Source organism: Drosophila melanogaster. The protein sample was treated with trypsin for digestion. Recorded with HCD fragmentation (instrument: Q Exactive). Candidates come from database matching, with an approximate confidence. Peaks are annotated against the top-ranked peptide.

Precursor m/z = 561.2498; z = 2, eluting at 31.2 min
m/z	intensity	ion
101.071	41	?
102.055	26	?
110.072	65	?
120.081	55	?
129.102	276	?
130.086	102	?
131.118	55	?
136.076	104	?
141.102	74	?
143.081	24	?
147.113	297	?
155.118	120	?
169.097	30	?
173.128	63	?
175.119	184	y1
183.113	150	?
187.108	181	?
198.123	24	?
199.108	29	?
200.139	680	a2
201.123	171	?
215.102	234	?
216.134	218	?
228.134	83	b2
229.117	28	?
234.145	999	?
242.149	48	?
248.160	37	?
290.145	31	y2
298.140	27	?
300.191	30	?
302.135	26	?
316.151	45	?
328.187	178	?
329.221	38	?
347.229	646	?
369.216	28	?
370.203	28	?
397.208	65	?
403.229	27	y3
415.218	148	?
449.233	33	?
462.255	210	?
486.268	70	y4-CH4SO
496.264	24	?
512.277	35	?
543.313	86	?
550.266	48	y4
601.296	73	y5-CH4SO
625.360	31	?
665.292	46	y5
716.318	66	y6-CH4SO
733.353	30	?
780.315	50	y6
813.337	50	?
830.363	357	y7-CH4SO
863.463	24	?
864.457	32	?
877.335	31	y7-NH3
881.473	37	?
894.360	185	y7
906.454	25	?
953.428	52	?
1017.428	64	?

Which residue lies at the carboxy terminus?
R, arginine.

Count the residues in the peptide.
Residue count: 9.

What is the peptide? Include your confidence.
NINDDM(ox)LDR
ID confidence: 99%

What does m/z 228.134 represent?
m/z 228.134 is labelled b2, which refers to the first 2 residues (NI), charge 1+.